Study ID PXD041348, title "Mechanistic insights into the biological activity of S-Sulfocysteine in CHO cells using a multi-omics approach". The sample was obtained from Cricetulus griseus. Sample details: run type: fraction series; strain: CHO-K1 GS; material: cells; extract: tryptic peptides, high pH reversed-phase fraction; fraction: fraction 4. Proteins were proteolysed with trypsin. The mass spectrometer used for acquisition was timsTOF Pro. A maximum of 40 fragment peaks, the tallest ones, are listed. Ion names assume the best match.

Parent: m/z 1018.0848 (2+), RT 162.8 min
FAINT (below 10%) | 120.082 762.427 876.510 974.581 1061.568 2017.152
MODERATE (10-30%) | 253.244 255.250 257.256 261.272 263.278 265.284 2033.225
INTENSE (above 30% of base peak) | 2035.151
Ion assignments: 876.510 [y4], 1061.568 [y6], 762.427 [b5], 974.581 [b7], 2035.151 [parent], 120.082 [immonium F]
Proposed peptides: {"[+304.2071]-TDGALLVNAMFFK[+304.2071]": "very likely, 85%"}
Modifications: a TMTpro tag on the N-terminus and a TMTpro tag on K13
Precursor error: +4.0 ppm
Bonds covered: 3 of 12
Measured neutral mass: 2034.155 Da